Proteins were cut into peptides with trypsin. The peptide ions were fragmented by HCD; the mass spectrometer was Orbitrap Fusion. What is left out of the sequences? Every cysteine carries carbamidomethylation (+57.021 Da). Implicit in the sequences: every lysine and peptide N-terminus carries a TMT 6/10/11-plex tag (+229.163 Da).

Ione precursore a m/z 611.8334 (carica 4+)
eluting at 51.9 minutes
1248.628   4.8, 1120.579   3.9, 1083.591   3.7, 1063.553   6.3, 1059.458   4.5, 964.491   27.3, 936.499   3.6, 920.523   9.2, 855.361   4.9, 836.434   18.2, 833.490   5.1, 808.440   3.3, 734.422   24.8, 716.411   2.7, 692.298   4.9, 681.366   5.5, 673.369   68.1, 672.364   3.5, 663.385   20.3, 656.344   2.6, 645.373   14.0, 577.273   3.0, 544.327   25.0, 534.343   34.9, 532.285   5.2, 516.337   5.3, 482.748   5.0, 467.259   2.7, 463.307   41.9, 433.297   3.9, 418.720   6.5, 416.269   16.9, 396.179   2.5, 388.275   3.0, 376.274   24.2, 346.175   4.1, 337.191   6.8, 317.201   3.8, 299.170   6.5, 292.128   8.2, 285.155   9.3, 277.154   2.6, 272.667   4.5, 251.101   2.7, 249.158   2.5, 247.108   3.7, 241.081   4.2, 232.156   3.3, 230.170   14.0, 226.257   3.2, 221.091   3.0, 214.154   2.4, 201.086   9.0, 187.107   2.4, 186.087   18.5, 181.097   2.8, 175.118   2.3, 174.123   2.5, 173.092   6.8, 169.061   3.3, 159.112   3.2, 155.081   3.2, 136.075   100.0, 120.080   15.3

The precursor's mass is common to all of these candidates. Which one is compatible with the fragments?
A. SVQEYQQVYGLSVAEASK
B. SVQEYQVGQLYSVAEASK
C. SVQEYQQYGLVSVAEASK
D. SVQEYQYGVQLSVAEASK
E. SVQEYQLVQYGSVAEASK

Answer B: SVQEYQVGQLYSVAEASK.

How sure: secure
Ions assigned: y1 = 376.274 | y2 = 463.307 | y2^2+ = 232.156 | y3 = 534.343 | y4 = 663.385 | y5 = 734.422 | y6 = 833.490 | y7 = 920.523 | y8 = 1083.591 | b1 = 317.201 | b2 = 416.269 | b3 = 544.327 | b4 = 673.369 | b5 = 836.434 | b6 = 964.491 | b7 = 1063.553 | b8 = 1120.579 | b9 = 1248.628 | y4-H2O = 645.373 | y5-H2O = 716.411 | b4-NH3 = 656.344 | a2 = 388.275 | a3 = 516.337 | a5 = 808.440 | a6 = 936.499 | SV-CO internal = 159.112 | AE-CO internal = 173.092 | GQ internal = 186.087 | SV internal = 187.107 | AE internal = 201.086 | LY-CO internal = 249.158 | YS internal = 251.101 | LY internal = 277.154 | QVG internal = 285.155 | YQ internal = 292.128 | GQL internal = 299.170 | imm. Y = 136.075 | cleaved tag = 230.170